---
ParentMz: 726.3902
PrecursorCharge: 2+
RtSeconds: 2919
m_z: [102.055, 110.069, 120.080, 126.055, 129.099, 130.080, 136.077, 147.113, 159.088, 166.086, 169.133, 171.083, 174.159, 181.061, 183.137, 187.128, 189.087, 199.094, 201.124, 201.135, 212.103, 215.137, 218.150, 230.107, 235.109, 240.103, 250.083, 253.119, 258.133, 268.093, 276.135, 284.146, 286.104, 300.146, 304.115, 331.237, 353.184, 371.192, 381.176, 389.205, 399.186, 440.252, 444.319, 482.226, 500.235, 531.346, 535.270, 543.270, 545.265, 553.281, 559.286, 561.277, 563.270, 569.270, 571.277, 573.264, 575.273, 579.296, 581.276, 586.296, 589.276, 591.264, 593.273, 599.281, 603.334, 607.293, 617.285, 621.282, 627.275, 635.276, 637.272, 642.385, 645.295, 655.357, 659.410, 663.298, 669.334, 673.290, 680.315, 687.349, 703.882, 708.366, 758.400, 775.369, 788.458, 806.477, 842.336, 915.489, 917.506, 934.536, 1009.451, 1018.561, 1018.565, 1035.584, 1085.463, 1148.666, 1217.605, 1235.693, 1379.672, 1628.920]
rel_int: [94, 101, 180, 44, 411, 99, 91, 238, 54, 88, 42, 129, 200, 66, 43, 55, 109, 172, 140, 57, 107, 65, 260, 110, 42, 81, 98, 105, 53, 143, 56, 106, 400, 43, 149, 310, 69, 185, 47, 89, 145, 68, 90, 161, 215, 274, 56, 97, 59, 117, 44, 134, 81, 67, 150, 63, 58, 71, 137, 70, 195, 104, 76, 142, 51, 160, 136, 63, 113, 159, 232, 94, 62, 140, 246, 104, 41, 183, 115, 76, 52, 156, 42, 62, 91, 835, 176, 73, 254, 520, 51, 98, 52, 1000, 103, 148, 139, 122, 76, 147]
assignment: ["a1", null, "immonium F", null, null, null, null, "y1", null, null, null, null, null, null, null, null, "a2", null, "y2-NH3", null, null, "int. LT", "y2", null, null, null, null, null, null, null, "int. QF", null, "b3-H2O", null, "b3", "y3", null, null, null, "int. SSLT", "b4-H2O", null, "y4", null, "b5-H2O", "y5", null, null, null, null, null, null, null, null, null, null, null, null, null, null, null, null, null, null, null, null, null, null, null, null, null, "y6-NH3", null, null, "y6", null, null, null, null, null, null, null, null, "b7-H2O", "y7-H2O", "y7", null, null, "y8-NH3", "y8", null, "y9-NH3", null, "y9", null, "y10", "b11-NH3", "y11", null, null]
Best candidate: ESSLTQFQSILAK
Estimated confidence: 99%
Modifications: none
Theoretical neutral mass: 1450.7668 Da
Share of listed intensity explained: 47%
Bond coverage: 11 of 12
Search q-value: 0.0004
Stretches of unproven order: E1-S2

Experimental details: The proteins were cleaved with trypsin.